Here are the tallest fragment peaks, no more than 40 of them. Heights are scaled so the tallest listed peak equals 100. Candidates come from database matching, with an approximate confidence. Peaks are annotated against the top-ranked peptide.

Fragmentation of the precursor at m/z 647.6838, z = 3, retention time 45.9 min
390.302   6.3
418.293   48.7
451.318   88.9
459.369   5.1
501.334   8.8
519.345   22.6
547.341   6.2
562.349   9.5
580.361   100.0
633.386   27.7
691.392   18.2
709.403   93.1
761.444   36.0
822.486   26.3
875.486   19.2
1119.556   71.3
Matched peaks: 451.318 (y1 +K[TMTpro]); 580.361 (y2 +E); 709.403 (y3 +E); 822.486 (y4 +L); 418.293 (b1 +[TMTpro]-L); 519.345 (b2 +T); 633.386 (b3 +N); 761.444 (b4 +Q); 875.486 (b5 +N); 1119.556 (b7 +DE); 562.349 (y2-H2O); 691.392 (y3-H2O); 501.334 (b2-H2O); 390.302 (a1)
Matches:
* [TMTpro]-LTNQNDELEEK[TMTpro] | 0.99
Mods: a TMTpro tag on the N-terminus and a TMTpro tag on K11
Formula: C70[13C]14H139N17[15N]4O30
Share of listed intensity explained: 98%
Taxon: Homo sapiens
Observed mass: 1940.030 Da
Order taken from the database: D6-E7

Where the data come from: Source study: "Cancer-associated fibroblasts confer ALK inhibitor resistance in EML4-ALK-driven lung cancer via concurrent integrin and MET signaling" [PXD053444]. Sample source (organism): Homo sapiens. Peptides were generated by digestion with trypsin. Instrument of acquisition: Q Exactive.